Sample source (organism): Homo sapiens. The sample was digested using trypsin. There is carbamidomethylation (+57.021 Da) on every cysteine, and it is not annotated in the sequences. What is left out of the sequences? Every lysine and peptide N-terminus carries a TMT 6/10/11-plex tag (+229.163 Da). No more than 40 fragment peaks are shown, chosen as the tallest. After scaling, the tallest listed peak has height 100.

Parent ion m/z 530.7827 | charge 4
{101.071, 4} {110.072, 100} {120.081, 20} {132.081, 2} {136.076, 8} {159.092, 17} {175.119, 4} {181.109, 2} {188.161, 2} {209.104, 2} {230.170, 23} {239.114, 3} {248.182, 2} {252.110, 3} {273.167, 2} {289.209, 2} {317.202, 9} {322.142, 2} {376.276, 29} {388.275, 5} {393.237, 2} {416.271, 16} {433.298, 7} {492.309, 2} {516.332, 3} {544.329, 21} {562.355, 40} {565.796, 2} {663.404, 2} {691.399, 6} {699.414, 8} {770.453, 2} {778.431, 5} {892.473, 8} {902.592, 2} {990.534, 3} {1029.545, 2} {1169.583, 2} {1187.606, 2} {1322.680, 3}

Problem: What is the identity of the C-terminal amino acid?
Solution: The residue is lysine (K).

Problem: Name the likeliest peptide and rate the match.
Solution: SVQFSNHTGYAHWK
Confidence: 0.99
Alternatives: n/a

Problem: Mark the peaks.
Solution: imm. H at 110.072; y2 at 562.355; y1 at 376.276; tag ion at 230.170; b3 at 544.329; imm. F at 120.081; imm. W at 159.092; b2 at 416.271; b1 at 317.202; y3 at 699.414; b6 at 892.473; imm. Y at 136.076; b4 at 691.399; b5 at 778.431; a2 at 388.275; imm. Q at 101.071; int(NH) at 252.110; a3 at 516.332; y6 at 990.534; int(HT) at 239.114; y4 at 770.453; y2-17(2+) at 273.167; b8(2+) at 565.796; b9-18 at 1169.583; b9 at 1187.606; int(AH) at 209.104; a4 at 663.404; a1 at 289.209; int(TGY) at 322.142; int(AH-28) at 181.109